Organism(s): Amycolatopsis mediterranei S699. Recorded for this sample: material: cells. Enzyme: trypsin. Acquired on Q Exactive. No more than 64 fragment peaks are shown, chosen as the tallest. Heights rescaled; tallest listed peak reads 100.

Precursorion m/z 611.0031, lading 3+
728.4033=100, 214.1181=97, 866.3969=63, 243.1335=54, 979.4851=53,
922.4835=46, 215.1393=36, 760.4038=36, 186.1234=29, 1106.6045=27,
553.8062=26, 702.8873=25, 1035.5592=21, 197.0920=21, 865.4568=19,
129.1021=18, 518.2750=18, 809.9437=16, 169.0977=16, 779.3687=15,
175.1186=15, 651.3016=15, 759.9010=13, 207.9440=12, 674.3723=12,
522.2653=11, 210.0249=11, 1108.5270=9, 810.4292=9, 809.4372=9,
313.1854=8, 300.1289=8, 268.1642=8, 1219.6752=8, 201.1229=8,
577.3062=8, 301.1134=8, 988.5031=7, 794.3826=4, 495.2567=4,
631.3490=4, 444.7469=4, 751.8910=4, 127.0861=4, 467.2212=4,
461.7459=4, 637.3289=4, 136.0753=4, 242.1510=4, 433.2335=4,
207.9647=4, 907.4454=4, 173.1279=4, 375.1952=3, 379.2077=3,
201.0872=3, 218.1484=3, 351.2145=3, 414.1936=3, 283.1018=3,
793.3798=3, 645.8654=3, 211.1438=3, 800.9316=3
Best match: VNVNGGAIALGHPIGASGAR (0.99)
PTMs: none
Molecular formula: C78H131N27O24
Mass error: +0.8 ppm
Intensity explained: 54%
Backbone bonds with an ion: 13 of 19
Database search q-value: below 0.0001
Source protein: Probable acetyl-CoA acetyltransferase (RAM_08015, A0A9R0U702)
Stretches of unproven order: V1-N2, I14-A19
Labelled peaks:
- y1, 175.1186
- a2, 186.1234
- b2-NH3, 197.0920
- int(PI), 211.1438
- b2, 214.1181
- int(GAI), 242.1510
- int(PIG), 268.1642
- int(NGGA), 300.1289
- b3, 313.1854
- int(ALGH), 379.2077
- y9^2+, 433.2335
- y10^2+, 461.7459
- b5-NH3, 467.2212
- y12^2+, 553.8062
- y7, 631.3490
- y14^2+, 645.8654
- y15^2+, 674.3723
- y16^2+, 702.8873
- y8, 728.4033
- y17^2+, 759.9010
- y18-NH3^2+, 800.9316
- y18^2+, 809.4372
- y18^2+ iso1, 809.9437
- y9, 865.4568
- y10, 922.4835
- y11, 1035.5592
- y12, 1106.6045
- y13, 1219.6752
Likely interfering peptide: LEISQEFAER, charge 2, m/z 611.31; its peaks: b2 243.1335, y3 375.1952, y4 522.2653, y6 779.3687, y7 866.3969, y8 979.4851, y9 1108.5270